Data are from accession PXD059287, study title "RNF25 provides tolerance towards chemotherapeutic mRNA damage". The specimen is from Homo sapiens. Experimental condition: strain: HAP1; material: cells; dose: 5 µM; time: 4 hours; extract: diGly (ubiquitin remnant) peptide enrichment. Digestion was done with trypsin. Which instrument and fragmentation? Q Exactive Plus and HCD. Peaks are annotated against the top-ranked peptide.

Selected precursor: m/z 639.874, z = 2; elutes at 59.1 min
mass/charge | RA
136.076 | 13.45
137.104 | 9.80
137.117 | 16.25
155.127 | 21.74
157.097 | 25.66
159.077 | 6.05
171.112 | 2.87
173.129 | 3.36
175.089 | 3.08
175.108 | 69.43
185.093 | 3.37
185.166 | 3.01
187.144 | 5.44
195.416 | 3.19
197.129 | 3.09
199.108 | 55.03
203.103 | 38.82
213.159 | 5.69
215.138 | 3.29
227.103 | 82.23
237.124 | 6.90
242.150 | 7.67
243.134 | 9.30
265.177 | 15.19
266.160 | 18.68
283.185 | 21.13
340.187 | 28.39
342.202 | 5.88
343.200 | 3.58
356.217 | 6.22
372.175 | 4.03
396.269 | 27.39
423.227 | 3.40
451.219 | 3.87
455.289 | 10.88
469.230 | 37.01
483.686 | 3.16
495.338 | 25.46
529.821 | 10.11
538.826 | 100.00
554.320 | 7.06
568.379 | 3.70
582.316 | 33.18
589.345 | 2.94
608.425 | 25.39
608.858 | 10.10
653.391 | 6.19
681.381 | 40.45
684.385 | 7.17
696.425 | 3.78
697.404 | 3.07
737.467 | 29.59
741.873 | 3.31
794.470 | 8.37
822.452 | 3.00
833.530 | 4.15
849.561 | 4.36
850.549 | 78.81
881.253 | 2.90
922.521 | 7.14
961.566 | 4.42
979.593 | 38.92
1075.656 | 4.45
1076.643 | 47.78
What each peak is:
155.13	y1+ +K[Label:13C(6)15N(2)]
283.19	y2+ +Q
396.27	y3+ +L
495.34	y4+ +V
608.43	y5+ +I
737.47	y6+ +E
850.55	y7+ +L
979.59	y8+ +E
1076.64	y9+ +P
538.83	y9++
589.35	y10++ +T
203.10	b2+ +TT
137.12	y1-H2O+
265.18	y2-H2O+
266.16	y2-NH3+
833.53	y7-NH3+
529.82	y9-H2O++
185.09	b2-H2O+
175.11	a2+
171.11	internal TP-CO
185.17	internal IV-CO
199.11	internal TP
213.16	internal IV
215.14	internal EL-CO
227.10	internal PE
242.15	internal LQ
243.13	internal EL
340.19	internal PEL
342.20	internal EIV
356.22	internal LEI
372.18	internal ELE
455.29	internal LEIV
469.23	internal PELE
582.32	internal PELEI
681.38	internal PELEIV
Possible sequences:
1. TTPELEIVLQK[Label:13C(6)15N(2)] [99%]
Mods: a heavy SILAC label on K11; Theoretical neutral mass: 1277.7322 Da; Share of listed intensity explained: 84%; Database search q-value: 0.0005; From protein: Elongator complex protein 1 (ELP1, O95163); Organism: Homo sapiens; Measured neutral mass: 1277.733 Da